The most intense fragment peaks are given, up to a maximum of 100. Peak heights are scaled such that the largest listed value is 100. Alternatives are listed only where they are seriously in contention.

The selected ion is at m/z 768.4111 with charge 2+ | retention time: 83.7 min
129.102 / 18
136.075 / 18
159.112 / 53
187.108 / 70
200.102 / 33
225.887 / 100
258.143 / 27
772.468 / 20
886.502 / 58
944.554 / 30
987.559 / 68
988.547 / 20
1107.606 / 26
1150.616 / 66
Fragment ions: y6+ 772.468; y8+ 886.502; y9+ 987.559; y10+ 1150.616; b2+ 187.108; b3+ 258.143; a2+ 159.112; internal AQ 200.102; Y immonium 136.075
Top hit: SVAQYTGGIAK[Carbamyl]LER (0.35)
Neutral mass: 1534.808 Da

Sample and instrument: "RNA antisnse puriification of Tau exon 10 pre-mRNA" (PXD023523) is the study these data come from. The material is from Homo sapiens. The sample: strain: SH-SY5Y; material: cells; genotype: stably expressing Tau minigene; treatment: Tau minigene pre-mRNA probe pull-down; extract: RNA antisense purification after UV crosslinking. The protease used was trypsin. Recorded with HCD fragmentation (instrument: Q Exactive HF).